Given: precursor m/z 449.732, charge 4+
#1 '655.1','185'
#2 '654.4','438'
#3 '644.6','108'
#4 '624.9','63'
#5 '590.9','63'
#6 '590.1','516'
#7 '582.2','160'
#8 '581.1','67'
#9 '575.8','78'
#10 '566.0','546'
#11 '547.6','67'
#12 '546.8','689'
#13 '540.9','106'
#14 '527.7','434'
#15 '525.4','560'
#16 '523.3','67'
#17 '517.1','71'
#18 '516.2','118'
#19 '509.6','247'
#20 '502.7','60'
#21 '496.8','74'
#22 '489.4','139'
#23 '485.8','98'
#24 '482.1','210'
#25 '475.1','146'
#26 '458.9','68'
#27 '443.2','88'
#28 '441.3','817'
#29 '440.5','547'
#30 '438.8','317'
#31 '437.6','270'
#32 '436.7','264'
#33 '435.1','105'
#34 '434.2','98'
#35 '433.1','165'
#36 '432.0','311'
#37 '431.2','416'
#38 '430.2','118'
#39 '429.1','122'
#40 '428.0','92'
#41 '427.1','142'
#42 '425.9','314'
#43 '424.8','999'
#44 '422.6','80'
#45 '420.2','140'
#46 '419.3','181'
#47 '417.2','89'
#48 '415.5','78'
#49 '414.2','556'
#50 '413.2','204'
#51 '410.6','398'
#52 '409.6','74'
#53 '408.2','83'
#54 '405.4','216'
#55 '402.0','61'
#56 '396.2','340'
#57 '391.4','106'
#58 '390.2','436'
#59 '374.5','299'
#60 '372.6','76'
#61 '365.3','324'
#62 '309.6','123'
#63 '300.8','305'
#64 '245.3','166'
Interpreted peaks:
390.2,y3+
489.4,y4+
644.6,y11++
546.8,y14+++
525.4,b10++
590.1,b11++
654.4,b12++
Possible sequences:
1. TGGHRPQISDEEVSKR (low)
2. TGGHRPQLSDEEVSKR (low)
The I/L forms fit the peaks equally well.
Precursor neutral mass: 1794.899 Da

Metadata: Taxonomy: Saccharomyces cerevisiae. Experimental condition: material: mother cells; treatment: alpha-factor synchronization; time: one cell cycle after G1 release; fraction: fraction 13. The peptides come from proteins digested with trypsin. Note that the instrument was LTQ Orbitrap. Expect fragment mass errors of up to 0.5 m/z.